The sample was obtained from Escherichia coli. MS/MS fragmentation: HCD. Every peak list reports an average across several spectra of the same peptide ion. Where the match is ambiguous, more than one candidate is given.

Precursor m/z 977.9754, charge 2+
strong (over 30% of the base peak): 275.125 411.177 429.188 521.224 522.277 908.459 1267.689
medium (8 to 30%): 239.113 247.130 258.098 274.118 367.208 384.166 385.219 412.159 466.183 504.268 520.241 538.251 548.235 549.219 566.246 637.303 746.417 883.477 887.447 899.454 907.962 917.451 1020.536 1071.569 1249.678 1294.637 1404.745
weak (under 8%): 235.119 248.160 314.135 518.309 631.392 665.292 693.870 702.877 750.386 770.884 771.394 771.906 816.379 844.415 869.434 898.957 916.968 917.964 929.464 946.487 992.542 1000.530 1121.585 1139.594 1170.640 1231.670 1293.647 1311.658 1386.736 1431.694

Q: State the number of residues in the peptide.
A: A total of 15 residues.

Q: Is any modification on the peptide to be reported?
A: Yes. On the peptide: phosphorylation on H4.

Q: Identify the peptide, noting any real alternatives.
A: QYHH[+79.9663]PLVIHLDHHTK
Confidence: almost certain

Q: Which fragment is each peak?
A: 248.16 y2 | 385.22 y3 | 522.28 y4 | 637.30 y5 | 750.39 y6 | 887.45 y7 | 1000.53 y8 | 429.19 b3 | 367.21 y3-H2O | 504.27 y4-H2O | 869.43 y7-H2O | 274.12 b2-H2O | 411.18 b3-H2O | 412.16 b3-NH3

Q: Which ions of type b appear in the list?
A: b3.

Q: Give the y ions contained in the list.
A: y2, y3, y4, y5, y6, y7 and y8.